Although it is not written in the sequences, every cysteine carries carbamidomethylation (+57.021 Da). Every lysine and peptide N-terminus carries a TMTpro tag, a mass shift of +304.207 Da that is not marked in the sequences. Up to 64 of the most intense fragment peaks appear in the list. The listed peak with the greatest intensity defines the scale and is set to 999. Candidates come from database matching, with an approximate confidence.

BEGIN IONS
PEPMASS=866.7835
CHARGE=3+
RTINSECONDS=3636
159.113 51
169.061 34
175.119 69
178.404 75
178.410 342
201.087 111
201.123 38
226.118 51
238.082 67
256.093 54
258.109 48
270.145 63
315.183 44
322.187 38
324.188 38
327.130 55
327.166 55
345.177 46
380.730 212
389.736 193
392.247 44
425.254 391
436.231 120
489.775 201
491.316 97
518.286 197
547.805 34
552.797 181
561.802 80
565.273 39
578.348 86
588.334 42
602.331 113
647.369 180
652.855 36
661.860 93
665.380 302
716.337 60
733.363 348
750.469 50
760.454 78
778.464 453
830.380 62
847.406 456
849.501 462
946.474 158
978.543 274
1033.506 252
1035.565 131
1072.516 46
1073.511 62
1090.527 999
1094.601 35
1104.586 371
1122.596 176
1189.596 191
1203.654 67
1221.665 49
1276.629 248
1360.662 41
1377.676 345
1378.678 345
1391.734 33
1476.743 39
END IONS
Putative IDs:
* SVSSLAEGSVTSVGSVNPAENFR 99%
Formula: C104[13C]7H181N29[15N]2O40
Monoisotopic mass: 2597.3258 Da
Mass error: +1.1 ppm
Intensity explained: 72%
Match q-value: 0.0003
Organism: Homo sapiens
Neutral mass: 2597.329 Da
Residues whose order the peaks leave open: P18-A19
Peak identities: 175.119 [y(1)], 201.087 [int(AE)], 201.123 [int(SL)], 258.109 [int(AEG)], 322.187 [y(2)], 345.177 [int(GSVT)], 392.247 [b(1)], 436.231 [y(3)], 491.316 [b(2)], 565.273 [y(4)], 578.348 [b(3)], 647.369 [b(4)-H2O], 665.380 [b(4)], 716.337 [y(6)-NH3], 733.363 [y(6)], 750.469 [a(5)], 760.454 [b(5)-H2O], 778.464 [b(5)], 830.380 [y(7)-NH3], 847.406 [y(7)], 849.501 [b(6)], 946.474 [y(8)], 978.543 [b(7)], 1033.506 [y(9)], 1035.565 [b(8)], 1072.516 [y(10)-H2O], 1073.511 [y(10)-NH3], 1090.527 [y(10)], 1094.601 [a(9)], 1104.586 [b(9)-H2O], 1122.596 [b(9)], 1189.596 [y(11)], 1203.654 [b(10)-H2O], 1221.665 [b(10)], 1276.629 [y(12)], 1377.676 [y(13)], 1378.678 [y(13) isotope], 1391.734 [b(12)-H2O], 1476.743 [y(14)]

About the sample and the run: Taxonomy: Homo sapiens. HCT116 NP-40 lysates treated 30 min with 1 mM metabolite or water, heated 48-58 °C, soluble fraction pooled, SP3 trypsin/LysC digestion, TMTpro labelling, basic RP fractionation (12 fractions), nanoLC-MS/MS on Orbitrap Fusion Lumos, HCD MS2. Recorded for this sample: strain: HCT116; material: cell lysate; extract: soluble fraction after 48-58 °C heat gradient; multiplexed treatments: water control, O-acetyl-ADP-ribose, ADP-ribose, nicotinamide, NAD, AMP (1 mM each). Proteolysis was carried out with trypsin. Instrument and fragmentation method: Orbitrap Fusion Lumos, HCD.